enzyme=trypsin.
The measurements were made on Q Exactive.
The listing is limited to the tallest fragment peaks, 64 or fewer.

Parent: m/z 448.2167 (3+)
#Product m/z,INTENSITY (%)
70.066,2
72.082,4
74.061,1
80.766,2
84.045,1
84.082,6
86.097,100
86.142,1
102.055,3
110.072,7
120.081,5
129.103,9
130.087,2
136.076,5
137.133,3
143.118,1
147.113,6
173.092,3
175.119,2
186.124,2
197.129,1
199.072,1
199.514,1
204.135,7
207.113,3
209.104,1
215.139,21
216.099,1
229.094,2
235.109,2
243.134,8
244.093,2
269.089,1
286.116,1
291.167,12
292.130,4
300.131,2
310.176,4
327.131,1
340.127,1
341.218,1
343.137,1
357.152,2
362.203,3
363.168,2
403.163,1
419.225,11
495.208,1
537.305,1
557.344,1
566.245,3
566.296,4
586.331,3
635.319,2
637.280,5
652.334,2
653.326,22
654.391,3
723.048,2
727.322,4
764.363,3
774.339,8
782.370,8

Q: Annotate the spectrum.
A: 147.113: y1 +K | 74.061: y1++ | 204.135: y2 +G | 495.208: y4 +MC(cam) | 566.245: y5 +A | 637.280: y6 +A | 774.339: y7 +H | 129.103: y1-H2O | 130.087: y1-NH3 | 186.124: y2-H2O | 143.118: a2 | 209.104: HA internal | 229.094: NN internal | 286.116: GNN internal | 300.131: NNA internal | 357.152: GNNA internal | 72.082: Imm-V | 84.082: Imm-K-NH3 | 86.097: Imm-L/I | 110.072: Imm-H

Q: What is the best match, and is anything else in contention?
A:
1. LGNNAVHAAMC(cam)GK - almost certain, 99%

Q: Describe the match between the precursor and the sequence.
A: The m/z calculates to 448.2167, so the error is +0.1 ppm.

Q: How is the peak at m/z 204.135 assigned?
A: Peak m/z 204.135 -> y2: the last 2 residues (GK), charge 1+.

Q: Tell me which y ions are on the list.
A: y1, y2, y4, y5, y6 and y7.